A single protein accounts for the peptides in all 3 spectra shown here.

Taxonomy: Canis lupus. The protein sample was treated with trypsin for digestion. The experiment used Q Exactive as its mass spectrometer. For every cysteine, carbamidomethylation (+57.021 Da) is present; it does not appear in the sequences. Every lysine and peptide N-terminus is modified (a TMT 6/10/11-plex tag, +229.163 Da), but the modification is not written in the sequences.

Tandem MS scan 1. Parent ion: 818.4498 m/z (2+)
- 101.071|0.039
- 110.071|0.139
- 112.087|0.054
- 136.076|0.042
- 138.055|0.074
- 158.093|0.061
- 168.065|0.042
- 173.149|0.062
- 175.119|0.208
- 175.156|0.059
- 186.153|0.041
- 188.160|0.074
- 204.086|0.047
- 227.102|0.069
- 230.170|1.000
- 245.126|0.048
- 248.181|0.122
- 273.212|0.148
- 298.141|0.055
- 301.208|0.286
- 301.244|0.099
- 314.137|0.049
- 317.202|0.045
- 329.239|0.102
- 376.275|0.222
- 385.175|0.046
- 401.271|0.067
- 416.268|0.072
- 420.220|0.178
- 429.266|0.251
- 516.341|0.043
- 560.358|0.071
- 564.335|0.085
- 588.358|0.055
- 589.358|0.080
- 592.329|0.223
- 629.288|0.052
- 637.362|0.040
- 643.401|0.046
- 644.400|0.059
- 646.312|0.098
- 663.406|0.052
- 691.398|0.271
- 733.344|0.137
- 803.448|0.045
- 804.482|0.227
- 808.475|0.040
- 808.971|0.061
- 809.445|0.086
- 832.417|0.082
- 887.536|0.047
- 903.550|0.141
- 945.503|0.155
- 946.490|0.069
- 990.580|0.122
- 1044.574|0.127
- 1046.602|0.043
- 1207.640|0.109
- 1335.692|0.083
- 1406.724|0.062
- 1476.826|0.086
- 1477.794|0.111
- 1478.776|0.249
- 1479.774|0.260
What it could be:
* AQYVLVSPEASSR (high)
Peak annotations: 101.071: imm(Q); 112.087: imm(R-NH3); 136.076: imm(Y); 158.093: y1-NH3; 175.119: y1; 227.102: internal PE; 230.170: intact tag; 245.126: y2-NH3; 273.212: a1; 298.141: internal PEA; 301.208: b1; 314.137: internal SPE; 385.175: internal SPEA; 401.271: a2; 420.220: y4; 429.266: b2; 564.335: a3; 592.329: b3; 629.288: y6-NH3; 646.312: y6; 663.406: a4; 691.398: b4; 733.344: y7; 804.482: b5; 809.445: p-H2O++; 832.417: y8; 903.550: b6; 945.503: y9; 990.580: b7; 1044.574: y10; 1207.640: y11; 1335.692: y12

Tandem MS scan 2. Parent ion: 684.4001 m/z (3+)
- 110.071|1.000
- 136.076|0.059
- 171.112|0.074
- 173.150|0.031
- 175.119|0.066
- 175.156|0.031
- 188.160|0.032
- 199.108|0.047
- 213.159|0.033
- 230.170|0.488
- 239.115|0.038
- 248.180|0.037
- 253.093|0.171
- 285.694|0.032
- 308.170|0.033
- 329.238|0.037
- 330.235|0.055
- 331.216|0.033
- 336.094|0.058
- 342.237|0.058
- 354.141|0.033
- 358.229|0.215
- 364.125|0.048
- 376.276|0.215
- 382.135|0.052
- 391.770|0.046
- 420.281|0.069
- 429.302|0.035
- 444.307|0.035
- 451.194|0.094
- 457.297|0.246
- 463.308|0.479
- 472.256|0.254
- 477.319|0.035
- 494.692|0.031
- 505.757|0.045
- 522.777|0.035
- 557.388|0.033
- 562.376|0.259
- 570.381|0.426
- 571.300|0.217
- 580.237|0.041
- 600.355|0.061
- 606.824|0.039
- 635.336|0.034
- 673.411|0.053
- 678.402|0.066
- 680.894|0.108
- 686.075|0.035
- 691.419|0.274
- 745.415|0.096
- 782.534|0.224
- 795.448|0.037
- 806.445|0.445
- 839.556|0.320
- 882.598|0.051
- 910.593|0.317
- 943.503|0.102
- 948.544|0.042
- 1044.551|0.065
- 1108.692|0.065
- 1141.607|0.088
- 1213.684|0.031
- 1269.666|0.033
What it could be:
* QVLLVGAPTHDEVSK (high)
Peak annotations: 110.071: imm(H); 171.112: internal PT-CO; 199.108: internal PT; 213.159: internal VL; 230.170: intact tag; 239.115: internal TH; 253.093: internal HD; 330.235: a1; 354.141: internal THD; 358.229: b1; 364.125: internal HDE-H2O; 376.276: y1; 382.135: internal HDE; 429.302: a2; 451.194: internal PTHD; 457.297: b2; 463.308: y2; 472.256: y6++; 522.777: y7++; 562.376: y3; 570.381: b3; 580.237: internal PTHDE; 606.824: y9++; 635.336: y10++; 673.411: y4-H2O; 678.402: p-H2O+++; 680.894: b11++; 691.419: y4; 745.415: b12++; 782.534: b5; 806.445: y5; 839.556: b6; 882.598: a7; 910.593: b7; 943.503: y6; 1044.551: y7; 1108.692: b9; 1141.607: y8; 1269.666: y10

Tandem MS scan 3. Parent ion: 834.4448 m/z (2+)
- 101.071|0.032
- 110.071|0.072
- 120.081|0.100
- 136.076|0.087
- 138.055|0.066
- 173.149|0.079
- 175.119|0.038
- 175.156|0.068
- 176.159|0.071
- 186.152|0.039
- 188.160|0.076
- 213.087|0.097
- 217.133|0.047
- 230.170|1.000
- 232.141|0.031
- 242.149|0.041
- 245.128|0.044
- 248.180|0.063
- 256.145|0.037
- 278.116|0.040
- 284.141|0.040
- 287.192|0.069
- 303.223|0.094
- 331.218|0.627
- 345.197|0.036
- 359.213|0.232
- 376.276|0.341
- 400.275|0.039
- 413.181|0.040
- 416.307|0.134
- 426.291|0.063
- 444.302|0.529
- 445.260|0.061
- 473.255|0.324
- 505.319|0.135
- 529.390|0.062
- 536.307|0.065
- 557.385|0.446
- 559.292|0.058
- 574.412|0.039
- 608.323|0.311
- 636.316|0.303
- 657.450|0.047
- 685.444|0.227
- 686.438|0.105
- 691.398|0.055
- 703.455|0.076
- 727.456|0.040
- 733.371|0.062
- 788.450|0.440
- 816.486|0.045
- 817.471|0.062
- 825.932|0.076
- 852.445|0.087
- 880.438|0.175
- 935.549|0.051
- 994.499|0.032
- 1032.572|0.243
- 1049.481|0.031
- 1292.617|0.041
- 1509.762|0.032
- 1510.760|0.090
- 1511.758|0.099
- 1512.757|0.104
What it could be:
* ENYPFPWEK (high)
Peak annotations: 120.081: imm(F); 136.076: imm(Y); 217.133: internal PF-CO; 230.170: intact tag; 245.128: internal PF; 256.145: internal PW-CO; 278.116: internal NY; 284.141: internal PW; 331.218: a1; 359.213: b1; 376.276: y1; 413.181: internal PWE; 445.260: a2; 473.255: b2; 505.319: y2; 608.323: a3; 636.316: b3; 691.398: y3; 733.371: b4; 788.450: y4; 825.932: p-NH3++; 852.445: a5; 880.438: b5; 1032.572: y6; 1292.617: b8

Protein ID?
Phosphatidylinositol-glycan-specific phospholipase D (GPLD1, A0A8P0PCS1).

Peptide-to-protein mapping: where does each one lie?
ENYPFPWEK (105-113), QVLLVGAPTHDEVSK (666-680), AQYVLVSPEASSR (789-801).

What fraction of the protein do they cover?
Covered residues: 37/842 (4%).